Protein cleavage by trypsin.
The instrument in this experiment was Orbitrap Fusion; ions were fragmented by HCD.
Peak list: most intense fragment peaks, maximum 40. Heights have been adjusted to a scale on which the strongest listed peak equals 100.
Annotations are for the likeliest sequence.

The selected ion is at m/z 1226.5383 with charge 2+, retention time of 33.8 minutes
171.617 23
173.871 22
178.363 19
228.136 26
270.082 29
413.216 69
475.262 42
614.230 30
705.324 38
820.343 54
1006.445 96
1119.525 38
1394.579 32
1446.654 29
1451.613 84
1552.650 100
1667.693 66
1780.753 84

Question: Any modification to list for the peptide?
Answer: Yes. To report: carbamidomethylation on C11.

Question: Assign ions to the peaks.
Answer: b2 at 228.14, b4 at 413.22, y5 at 475.26, y7 at 705.32, y8 at 820.34, y10 at 1006.45, y11 at 1119.53, y13 at 1394.58, b13 at 1446.65, y14 at 1451.61, y15 at 1552.65, y16 at 1667.69, y17 at 1780.75

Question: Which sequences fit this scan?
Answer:
  NINAMQLDTGC(+57.02)DISVDDDGSVGR (prob. 99%)